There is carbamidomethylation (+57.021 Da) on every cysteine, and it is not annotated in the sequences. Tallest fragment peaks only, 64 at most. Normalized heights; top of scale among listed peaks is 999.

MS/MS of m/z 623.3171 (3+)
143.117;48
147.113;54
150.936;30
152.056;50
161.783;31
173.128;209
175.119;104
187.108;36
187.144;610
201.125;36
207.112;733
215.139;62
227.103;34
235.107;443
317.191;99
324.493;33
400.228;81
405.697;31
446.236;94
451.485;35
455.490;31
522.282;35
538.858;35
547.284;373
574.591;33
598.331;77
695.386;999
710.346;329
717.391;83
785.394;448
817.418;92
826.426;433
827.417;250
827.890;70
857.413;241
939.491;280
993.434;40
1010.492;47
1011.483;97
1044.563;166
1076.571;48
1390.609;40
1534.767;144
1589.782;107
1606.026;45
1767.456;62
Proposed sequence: YAVSELEHIMPPTPQR
Reliability: very high
Alternatives: n/a
PTMs: none; Calculated monoisotopic mass: 1866.9298 Da; Bonds covered: 9 of 15; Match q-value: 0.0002; Source protein: Dynein heavy chain, cytoplasmic (dhc-1, Q19020); Residues: 2380-2395; Taxon: Caenorhabditis elegans; Stretches of unproven order: Y1-A2, S4-E7, P12-T13, P14-Q15
Fragment assignments: y1 at 175.119; int. VS at 187.108; a2 at 207.112; b2 at 235.107; y3 at 400.228; y5 at 598.331; y6 at 695.386; y14++ at 817.418; y7 at 826.426; y8 at 939.491; y9 at 1076.571; y13 at 1534.767

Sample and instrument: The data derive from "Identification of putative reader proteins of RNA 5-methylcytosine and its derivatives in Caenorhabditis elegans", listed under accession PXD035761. In terms of species, the sample is from Caenorhabditis elegans. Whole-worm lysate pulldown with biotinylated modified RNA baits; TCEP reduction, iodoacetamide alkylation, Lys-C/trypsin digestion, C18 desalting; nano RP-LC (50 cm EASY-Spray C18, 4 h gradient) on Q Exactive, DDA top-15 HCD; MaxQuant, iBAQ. Experimental condition: material: whole worm lysate, RNA bait pulldown; time: gravid adult; medium: NGM plates with E. coli HB101. The protease used was trypsin. Instrument of acquisition: Q Exactive. Note that fragments of known charge are reported as if singly charged.